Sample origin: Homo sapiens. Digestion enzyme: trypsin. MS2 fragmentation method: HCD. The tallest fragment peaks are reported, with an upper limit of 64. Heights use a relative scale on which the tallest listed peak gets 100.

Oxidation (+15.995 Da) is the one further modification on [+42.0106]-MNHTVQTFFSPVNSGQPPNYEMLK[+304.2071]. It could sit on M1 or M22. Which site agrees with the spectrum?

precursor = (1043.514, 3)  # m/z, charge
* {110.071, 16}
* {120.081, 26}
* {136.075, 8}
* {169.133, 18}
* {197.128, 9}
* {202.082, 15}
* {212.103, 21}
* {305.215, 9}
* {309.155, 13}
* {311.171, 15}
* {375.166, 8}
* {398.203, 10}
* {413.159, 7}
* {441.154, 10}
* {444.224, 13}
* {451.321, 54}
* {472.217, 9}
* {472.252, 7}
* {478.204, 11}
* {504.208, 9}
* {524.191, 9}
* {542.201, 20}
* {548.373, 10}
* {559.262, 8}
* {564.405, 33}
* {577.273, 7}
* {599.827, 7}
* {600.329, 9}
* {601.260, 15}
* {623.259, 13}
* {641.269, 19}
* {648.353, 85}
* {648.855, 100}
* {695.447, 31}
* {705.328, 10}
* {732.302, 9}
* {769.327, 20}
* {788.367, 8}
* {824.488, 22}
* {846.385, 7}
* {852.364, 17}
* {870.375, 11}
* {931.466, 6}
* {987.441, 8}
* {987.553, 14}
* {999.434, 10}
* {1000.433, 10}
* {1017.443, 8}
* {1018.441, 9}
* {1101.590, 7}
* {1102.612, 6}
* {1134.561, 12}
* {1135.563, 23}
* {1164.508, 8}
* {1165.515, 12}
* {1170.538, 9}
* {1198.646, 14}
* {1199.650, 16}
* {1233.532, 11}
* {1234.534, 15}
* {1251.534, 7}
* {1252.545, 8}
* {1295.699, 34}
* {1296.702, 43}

The modification is placed on M1, which gives [+42.0106]-M[+15.9949]NHTVQTFFSPVNSGQPPNYEMLK[+304.2071]. y8++ at 648.353, y3 at 695.447 and y8 at 1295.699: consistent with M1, not with M22.

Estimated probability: 99%
Explained peaks: 648.855 y8++ isotope, 648.353 y8++, 451.321 y1, 1296.702 y8 isotope, 1295.699 y8, 564.405 y2, 695.447 y3, 120.081 imm. F, 824.488 y4, 212.103 internal PN, 542.201 b4, 769.327 b6, 641.269 b5, 169.133 internal PV-CO, 852.364 b7-H2O, 1199.650 y7 isotope, 110.071 imm. H, 202.082 internal NS, 601.260 internal PPNYE, 1234.534 b10-NH3, 311.171 internal PVN, 1198.646 y7, 987.553 y5, 623.259 b5-H2O, 309.155 internal PPN, 1165.515 b9 isotope, 870.375 b7, 478.204 b4-CH4SO, 1233.532 b10-H2O, 1000.433 b8-H2O isotope, 999.434 b8-H2O, 705.328 b6-CH4SO, 398.203 internal SPVN, 441.154 b3, 732.302 internal PPNYEM, 524.191 b4-H2O, 197.128 internal PV, 600.329 y7++ isotope, 305.215 whole tag, 1018.441 b8 isotope, 472.217 internal PPNY, 504.208 internal PNYE, 136.075 imm. Y, 1164.508 b9, 1017.443 b8, 1252.545 b10 isotope, 375.166 internal PNY, 1101.590 y6, 577.273 b5-CH4SO, 413.159 a3, 1251.534 b10, 599.827 y7++